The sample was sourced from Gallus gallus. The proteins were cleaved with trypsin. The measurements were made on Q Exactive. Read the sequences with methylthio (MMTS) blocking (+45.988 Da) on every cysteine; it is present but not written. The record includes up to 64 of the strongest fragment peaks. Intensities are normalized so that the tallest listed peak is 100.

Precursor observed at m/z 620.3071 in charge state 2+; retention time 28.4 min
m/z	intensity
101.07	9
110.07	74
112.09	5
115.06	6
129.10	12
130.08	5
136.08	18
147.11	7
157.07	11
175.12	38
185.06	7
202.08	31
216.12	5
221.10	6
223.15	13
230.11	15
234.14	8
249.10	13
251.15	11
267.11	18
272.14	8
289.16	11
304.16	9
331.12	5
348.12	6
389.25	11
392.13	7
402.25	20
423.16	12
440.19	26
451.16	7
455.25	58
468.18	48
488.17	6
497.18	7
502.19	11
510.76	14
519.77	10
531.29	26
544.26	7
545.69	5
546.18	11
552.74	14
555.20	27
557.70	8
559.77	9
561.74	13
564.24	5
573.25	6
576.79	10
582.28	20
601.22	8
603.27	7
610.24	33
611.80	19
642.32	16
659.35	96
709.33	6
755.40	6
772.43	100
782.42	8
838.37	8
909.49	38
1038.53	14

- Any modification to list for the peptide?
  Nope.

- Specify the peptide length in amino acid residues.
  10 residues in total.

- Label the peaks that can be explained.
  imm. H at 110.07, imm. R-NH3 at 112.09, y1 at 175.12, b2-NH3 at 185.06, b2 at 202.08, internal EH-H2O at 249.10, internal EH at 267.11, y2-NH3 at 272.14, y2 at 289.16, b3 at 331.12, y3 at 402.25, a4 at 440.19, b4-NH3 at 451.16, y7^2 at 455.25, b4 at 468.18, y8^2 at 519.77, y4 at 531.29, b5-NH3 at 564.24, y5-NH3 at 642.32, y5 at 659.35, b6 at 709.33, y6-NH3 at 755.40, y6 at 772.43, b7 at 838.37, y7 at 909.49, y8 at 1038.53

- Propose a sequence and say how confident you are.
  {"SNEHIQELNR": "very high"}

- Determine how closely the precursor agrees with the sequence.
  Since the calculated m/z is 620.3075, the error works out to -0.6 ppm.

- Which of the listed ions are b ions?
  b2, b3, b4, b6 and b7.

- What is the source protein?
  Annexin (ANXA11, A0A8V0Y3W6), residues 332 to 341 (shared; other genes: 1).

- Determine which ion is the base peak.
  m/z 772.43: y6, the last 6 residues (IQELNR), charge 1+.